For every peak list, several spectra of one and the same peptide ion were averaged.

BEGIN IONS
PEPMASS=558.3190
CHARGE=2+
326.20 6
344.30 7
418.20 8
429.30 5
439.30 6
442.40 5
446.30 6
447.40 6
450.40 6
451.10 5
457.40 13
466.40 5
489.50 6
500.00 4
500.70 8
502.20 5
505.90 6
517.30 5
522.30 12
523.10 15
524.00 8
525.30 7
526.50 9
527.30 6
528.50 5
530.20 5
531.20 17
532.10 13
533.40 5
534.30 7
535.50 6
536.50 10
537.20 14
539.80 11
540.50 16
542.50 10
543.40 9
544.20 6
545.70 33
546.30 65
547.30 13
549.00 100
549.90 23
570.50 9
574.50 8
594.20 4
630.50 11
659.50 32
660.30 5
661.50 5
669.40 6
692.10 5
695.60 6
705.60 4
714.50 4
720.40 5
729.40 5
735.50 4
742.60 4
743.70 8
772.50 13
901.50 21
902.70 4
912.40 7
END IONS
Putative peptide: LTEIIGDVAGK (secure)
PTMs: none | Formula: C49H86N12O17 | Matched intensity: 42% | Bond coverage: 5 of 10 | Order not fixed by the main ion series: L1-T2, G6-D7, V8-K11
Labelled peaks: y6+ at 546.30, y7+ at 659.50, y8+ at 772.50, y9+ at 901.50, b3+ at 344.30, b4+ at 457.40, b5+ at 570.50, b7+ at 742.60, b3-H2O+ at 326.20, b4-H2O+ at 439.30, a4+ at 429.30, precursor-H2O++ at 549.00, y6+ iso1 at 547.30

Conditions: This sample is of Schizosaccharomyces pombe origin. Dissociation method: CID. Fragments were measured at unit resolution, so match them within 0.5 m/z.